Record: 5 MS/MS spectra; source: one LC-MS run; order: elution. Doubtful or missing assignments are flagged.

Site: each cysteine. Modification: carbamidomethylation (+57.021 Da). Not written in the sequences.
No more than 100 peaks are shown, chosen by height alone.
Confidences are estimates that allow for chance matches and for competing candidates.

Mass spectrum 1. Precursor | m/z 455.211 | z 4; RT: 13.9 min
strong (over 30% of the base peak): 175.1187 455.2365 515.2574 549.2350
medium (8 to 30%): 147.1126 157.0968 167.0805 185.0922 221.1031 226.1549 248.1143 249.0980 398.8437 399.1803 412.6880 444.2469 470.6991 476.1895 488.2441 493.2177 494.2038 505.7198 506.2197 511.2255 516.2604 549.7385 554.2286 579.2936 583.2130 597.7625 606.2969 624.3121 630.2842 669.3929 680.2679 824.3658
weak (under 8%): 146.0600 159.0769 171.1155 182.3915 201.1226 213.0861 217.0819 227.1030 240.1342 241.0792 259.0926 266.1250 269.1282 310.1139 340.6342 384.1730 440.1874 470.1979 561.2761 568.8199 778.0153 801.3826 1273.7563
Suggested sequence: QHTSGLPSAN[Deamidated]GHDPQDR - near certain
Theoretical neutral mass: 1816.8089 Da
Fragment annotation:
mz,ion
175.1187,y1
515.2574,y4
630.2842,y5
384.1730,y6(2+)
824.3658,y7
412.6880,y7(2+)
470.1979,y8(2+)
505.7198,y9(2+)
549.2350,y10(2+)
597.7625,y11(2+)
398.8437,y11(3+)
266.1250,b2
511.2255,b5
624.3121,b6
248.1143,b2-H2O
249.0980,b2-NH3
493.2177,b5-H2O
494.2038,b5-NH3
606.2969,b6-H2O
157.0968,int PS-CO
159.0769,int SA
167.0805,int PS-H2O
185.0922,int PS
213.0861,int DP
310.1139,int N[Deamidated]GH
399.1803,y11(3+) isotope
470.6991,y8(2+) isotope
506.2197,y9(2+) isotope
516.2604,y4 isotope
549.7385,y10(2+) isotope

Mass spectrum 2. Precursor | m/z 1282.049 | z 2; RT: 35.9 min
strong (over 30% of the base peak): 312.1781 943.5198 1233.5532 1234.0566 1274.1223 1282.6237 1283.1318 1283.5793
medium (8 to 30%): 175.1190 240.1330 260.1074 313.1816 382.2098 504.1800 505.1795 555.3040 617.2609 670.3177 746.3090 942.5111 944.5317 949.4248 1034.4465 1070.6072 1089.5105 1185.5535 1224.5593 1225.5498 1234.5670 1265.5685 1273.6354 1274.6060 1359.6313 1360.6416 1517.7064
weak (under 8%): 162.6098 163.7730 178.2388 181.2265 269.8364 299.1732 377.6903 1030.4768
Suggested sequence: MQEDIEMT[Phospho]KTQSIYDDKN[Deamidated]HR - very likely
Theoretical neutral mass: 2562.0768 Da
Fragment annotation:
mz,ion
175.1190,y1
312.1781,y2
555.3040,y4
670.3177,y5
1030.4768,y16(2+)
260.1074,b2
504.1800,b4
617.2609,b5
746.3090,b6
1359.6313,y11-H2O
1360.6416,y11-NH3
1517.7064,b13-H3PO4
313.1816,y2 isotope

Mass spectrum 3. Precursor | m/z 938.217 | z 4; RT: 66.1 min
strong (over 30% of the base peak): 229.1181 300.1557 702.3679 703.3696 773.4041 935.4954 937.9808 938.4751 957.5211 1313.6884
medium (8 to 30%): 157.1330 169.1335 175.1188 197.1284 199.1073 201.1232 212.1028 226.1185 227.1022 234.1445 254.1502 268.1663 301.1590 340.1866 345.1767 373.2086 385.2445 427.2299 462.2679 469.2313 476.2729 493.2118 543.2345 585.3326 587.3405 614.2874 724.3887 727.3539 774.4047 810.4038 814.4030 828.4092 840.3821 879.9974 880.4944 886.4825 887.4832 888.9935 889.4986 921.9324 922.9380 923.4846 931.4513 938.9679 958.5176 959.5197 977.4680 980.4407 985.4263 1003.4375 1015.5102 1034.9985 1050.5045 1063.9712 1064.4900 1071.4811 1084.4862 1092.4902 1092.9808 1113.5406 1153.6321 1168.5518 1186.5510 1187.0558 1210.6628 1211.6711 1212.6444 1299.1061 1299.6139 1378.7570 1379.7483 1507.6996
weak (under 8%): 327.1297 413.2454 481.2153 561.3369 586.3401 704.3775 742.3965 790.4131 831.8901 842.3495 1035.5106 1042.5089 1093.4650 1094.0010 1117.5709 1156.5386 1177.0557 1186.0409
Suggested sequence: VEAIPNSKSEEETS[Phospho]PLVTHQNPAGPVAIAPELESK as its M+1 isotope - toss-up or VEAIPNSKS[Phospho]EEETSPLVTHQNPAGPVAIAPELESK as its M+1 isotope - long shot or VEAIPNS[Phospho]KSEEETSPLVTHQNPAGPVAIAPELESK as its M+1 isotope - long shot or VEAIPNSKSEEET[Phospho]SPLVTHQNPAGPVAIAPELESK as its M+1 isotope - long shot
The fragments leave the site open.
Fragment annotation under the best match:
mz,ion
234.1445,y2
476.2729,y4
702.3679,y6
773.4041,y7
886.4825,y8
957.5211,y9
1153.6321,y11
1210.6628,y12
1378.7570,y14
1042.5089,y29(3+)
229.1181,b2
300.1557,b3
413.2454,b4
1186.0409,b21(2+)
931.4513,b26(3+)
345.1767,y3-H2O
1177.0557,b21-H2O(2+)
201.1232,a2
385.2445,a4
226.1185,int PAG
254.1502,int GPV
268.1663,int PVA
340.1866,int PEL
427.2299,int PNSK
469.2313,int PELE
481.2153,int THQN
301.1590,b3 isotope
703.3696,y6 isotope
704.3775,y6 2nd isotope
774.4047,y7 isotope
887.4832,y8 isotope
958.5176,y9 isotope
959.5197,y9 2nd isotope
1186.5510,b21(2+) isotope
1187.0558,b21(2+) 2nd isotope
1211.6711,y12 isotope
1379.7483,y14 isotope

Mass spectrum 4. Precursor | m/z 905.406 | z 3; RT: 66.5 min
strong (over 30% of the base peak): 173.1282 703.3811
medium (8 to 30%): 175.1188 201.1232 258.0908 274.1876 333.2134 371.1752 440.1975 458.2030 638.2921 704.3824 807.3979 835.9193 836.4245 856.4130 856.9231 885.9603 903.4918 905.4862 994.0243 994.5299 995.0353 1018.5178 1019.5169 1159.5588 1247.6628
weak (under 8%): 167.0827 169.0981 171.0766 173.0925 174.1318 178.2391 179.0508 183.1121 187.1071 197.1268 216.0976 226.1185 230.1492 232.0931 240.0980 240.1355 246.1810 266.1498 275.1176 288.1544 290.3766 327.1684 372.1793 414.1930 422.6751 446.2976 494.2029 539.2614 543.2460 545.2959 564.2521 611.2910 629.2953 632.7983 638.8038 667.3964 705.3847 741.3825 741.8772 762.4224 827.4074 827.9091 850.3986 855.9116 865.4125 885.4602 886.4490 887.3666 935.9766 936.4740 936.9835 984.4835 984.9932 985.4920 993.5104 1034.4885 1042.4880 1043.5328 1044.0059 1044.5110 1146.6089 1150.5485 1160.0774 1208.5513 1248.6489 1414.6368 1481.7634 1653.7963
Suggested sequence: SLSGS[Phospho]TN[Deamidated]TVSS[Phospho]EGVTKDSIPCLSVK - long shot or SLSGS[Phospho]TNTVSS[Phospho]EGVTKDSIPCLSVK as its M+1 isotope - long shot or SLSGSTNT[Phospho]VSS[Phospho]EGVTKDSIPCLSVK as its M+1 isotope - long shot or SLSGSTNTVS[Phospho]S[Phospho]EGVTKDSIPCLSVK as its M+1 isotope - long shot
Fragment annotation under the best match:
mz,ion
246.1810,y2
333.2134,y3
446.2976,y4
703.3811,y6
903.4918,y8
1018.5178,y9
1146.6089,y10
1247.6628,y11
850.3986,y15(2+)
201.1232,b2
288.1544,b3
1042.4880,y19-H2O(2+)
1208.5513,y23-H3PO4(2+)
183.1121,b2-H2O
327.1684,b4-H2O
414.1930,b5-H3PO4
173.1282,a2
169.0981,int VS-H2O
187.1071,int VS
230.1492,int TK
258.0908,int PC
371.1752,int IPC
458.2030,int SIPC
174.1318,a2 isotope
372.1793,int IPC isotope
704.3824,y6 isotope
705.3847,y6 2nd isotope
1019.5169,y9 isotope

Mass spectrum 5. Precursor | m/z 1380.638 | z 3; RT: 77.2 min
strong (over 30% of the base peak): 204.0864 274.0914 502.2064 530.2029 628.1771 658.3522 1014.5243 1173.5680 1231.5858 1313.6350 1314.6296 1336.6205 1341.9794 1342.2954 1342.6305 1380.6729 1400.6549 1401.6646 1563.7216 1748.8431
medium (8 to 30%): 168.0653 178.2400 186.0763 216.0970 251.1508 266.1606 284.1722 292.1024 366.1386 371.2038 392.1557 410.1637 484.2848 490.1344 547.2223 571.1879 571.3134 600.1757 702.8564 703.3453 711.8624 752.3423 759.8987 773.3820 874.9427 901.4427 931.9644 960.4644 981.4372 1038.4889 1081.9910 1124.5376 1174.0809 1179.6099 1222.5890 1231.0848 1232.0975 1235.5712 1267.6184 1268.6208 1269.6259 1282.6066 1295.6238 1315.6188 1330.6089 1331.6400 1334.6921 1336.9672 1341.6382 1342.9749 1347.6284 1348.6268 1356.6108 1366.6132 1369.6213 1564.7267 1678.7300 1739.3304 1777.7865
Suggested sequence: QS[Phospho]PDHPTLGASVLHITENGPTEVDYSPSDIQDSSLSHK as its M+1 isotope - very likely
Theoretical neutral mass: 4137.8804 Da
Fragment annotation:
mz,ion
284.1722,y2
371.2038,y3
484.2848,y4
571.3134,y5
658.3522,y6
773.3820,y7
901.4427,y8
1014.5243,y9
1313.6350,y12
1400.6549,y13
1563.7216,y14
1678.7300,y15
1231.0848,b23(2+)
266.1606,y2-H2O
1295.6238,y12-H2O
1369.6213,y25-H2O(2+)
1739.3304,y33-NH3(2+)
410.1637,b4-H3PO4
490.1344,b4-H2O
547.2223,b5-H3PO4
628.1771,b5-NH3
1366.6132,b13-NH3
711.8624,b14-H3PO4(2+)
752.3423,b14-NH3(2+)
1347.6284,p-H3PO4(3+)
216.0970,int GAS
251.1508,int LH
1231.5858,b23(2+) isotope
1232.0975,b23(2+) 2nd isotope
1314.6296,y12 isotope
1401.6646,y13 isotope
1564.7267,y14 isotope

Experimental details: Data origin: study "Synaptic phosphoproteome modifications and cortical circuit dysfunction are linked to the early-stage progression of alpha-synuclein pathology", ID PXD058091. The material is from Mus musculus. Experimental condition: strain: C57; material: sensorimotor cortex homogenate; treatment: alpha-synuclein preformed fibrils; time: 3 months post-injection; extract: phosphopeptide enrichment (PolyMAC). The proteins underwent trypsin digestion. The fragmentation method was HCD, and the measurements were made on Orbitrap Fusion Lumos.